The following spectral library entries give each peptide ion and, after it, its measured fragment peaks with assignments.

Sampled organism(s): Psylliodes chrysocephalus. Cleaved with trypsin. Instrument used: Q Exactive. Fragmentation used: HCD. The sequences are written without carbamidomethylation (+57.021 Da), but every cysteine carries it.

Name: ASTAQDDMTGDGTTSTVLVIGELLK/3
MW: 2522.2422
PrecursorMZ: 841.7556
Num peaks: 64
185.091 9
185.165 14
201.124 21
213.160 12
217.137 81
228.135 9
229.119 33
233.096 9
242.114 29 b3-18
245.132 68
254.114 8
260.197 37 y2
261.091 10
261.156 12
287.135 13
300.156 16 internal-IGE
313.151 19 b4-18
316.169 53
328.188 11
329.183 11
331.165 12 b4
358.174 8
373.282 23 y3
387.206 10
400.218 10
413.237 11 internal-IGEL
459.221 14 b5
502.326 17 y4
512.312 9
559.346 65 y5
599.382 10
602.299 11
625.344 17
658.753 9
660.363 10
667.762 27
672.431 58 y6
738.435 18
752.793 11
771.499 67 y7
795.946 40
802.306 8 b8-18
811.324 13
820.309 10 b8
832.447 10
852.488 89 y17^2
884.583 100 y8
909.030 57
938.558 12
944.549 39
974.513 9
983.650 33 y9
988.064 29
1016.575 66
1052.094 47
1084.707 18 y10
1087.612 66
1093.409 8 b11
1171.727 22 y11
1249.685 34
1272.773 13 y12
1331.698 10
1444.777 12
1557.862 10
Reliability: 0.99

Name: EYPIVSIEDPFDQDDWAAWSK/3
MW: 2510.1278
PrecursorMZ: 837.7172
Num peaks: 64
173.128 25
183.149 56
201.123 21
211.144 53
217.134 31
227.176 16
234.145 100 y2
244.093 15
247.107 21
265.118 76 a2
293.113 37 b2
300.155 39
310.212 54 internal-PIV
360.155 54 internal-DPF
372.155 32 b3-18
379.234 23
389.239 14
390.166 24 b3
397.245 21 internal-PIVS
420.224 73 y3
439.256 15
445.193 21 internal-SIED
457.246 24
475.181 14 internal-DPFD
485.240 33 b4-18
491.261 60 y4
492.255 21
503.251 17 b4
544.260 14
550.764 14
562.298 46 y5
584.307 19 b5-18
585.365 67
602.320 26 b5
603.225 15
639.372 17 internal-PIVSIE
671.350 13
700.388 25
718.264 16 internal-PFDQDD
733.324 29 y12^2
733.824 57
748.378 30 y6
754.398 48
799.456 21
839.393 15
863.405 29 y7
886.485 37
978.432 37 y8
979.434 38 y8 13C
987.535 66
1072.516 22
1086.605 29
1089.457 15 y9-17
1090.463 16 y9-17 13C
1100.525 14
1106.491 19 y9
1107.493 22 y9 13C
1185.601 13
1214.665 12
1221.516 35 y10
1222.519 48 y10 13C
1369.586 15
1465.641 13 y12
1466.641 28
Reliability: 0.99

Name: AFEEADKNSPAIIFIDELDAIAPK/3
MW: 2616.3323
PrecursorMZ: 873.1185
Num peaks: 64
191.118 25 a2
219.113 21 b2
226.154 12 y2-18
233.165 34 internal-IF-28
244.166 81 y2
245.077 7 internal-DE
261.160 23 internal-IF
282.181 9 internal-PAI
300.155 9 internal-LDA
315.203 100 y3
348.155 11 b3
358.161 11 internal-IDE
376.187 9 internal-FID
428.287 12 y4
473.187 7 internal-DELD
477.193 9 b4
499.325 23 y5
505.229 9 internal-FIDE
536.240 8 b10-18^2
544.223 16
545.243 16 b10^2
548.231 8 b5
566.765 6
571.759 10 b11-18^2
572.252 18 b11-17^2
580.765 57 b11^2
614.353 25 y6
615.367 6
623.308 20
628.297 8 b12-18^2
628.796 12 b12-17^2
637.306 52 b12^2
657.310 16
663.258 9 b6
685.340 7 b13-17^2
693.848 23 b13^2
726.379 7
727.438 22 y7
728.324 10
733.339 7
767.381 10 b14^2
797.418 6
804.378 14
839.467 7
856.477 25 y8
905.398 8 b8
917.465 10
926.460 7
971.505 97 y9
974.423 7 b9-18
988.493 7
992.431 29 b9
1084.589 66 y10
1091.610 10
1143.497 13 b11-17
1160.522 80 b11
1231.656 67 y11
1255.598 7 b12-18
1256.578 11 b12-17
1273.606 64 b12
1319.719 6
1344.737 23 y12
1386.692 24 b13
1533.755 7 b14
Reliability: 0.99

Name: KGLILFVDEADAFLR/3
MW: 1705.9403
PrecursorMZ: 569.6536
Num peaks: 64
120.081 100 immonium F
129.102 47
130.086 14
136.076 53
147.113 27
159.076 10 internal-AD-28
169.133 9
175.119 34 y1
185.128 9
187.071 11 internal-AD
187.107 13 internal-VD-28
197.129 15
199.181 19 internal-LI-28
200.139 12
201.123 9
215.103 15 internal-VD
215.139 9
217.082 10 internal-DE-28
219.113 27 internal-AF
225.123 47
227.175 10 internal-LI
228.133 13
229.117 15
233.163 12 internal-LF-28
235.107 9
243.134 28
245.076 24 internal-DE
261.159 14 internal-LF
267.116 15
288.202 17 y2
300.156 19
314.170 11
327.202 9
340.147 14
341.152 18
355.193 12
411.221 10
412.225 27
412.291 23 b4
435.272 33 y3
440.220 12
506.308 59 y4
524.233 10
525.375 39 b5
621.336 83 y5
645.370 13
671.406 15
672.445 68 b6
692.372 54 y6
706.407 10
708.370 13
709.378 31
730.428 16
740.357 21
741.371 9
771.515 17 b7
803.403 9 y7-18
821.414 23 y7
824.405 19
886.540 29 b8
895.438 8
936.443 39 y8
950.574 17
1015.578 15 b9
Reliability: 0.99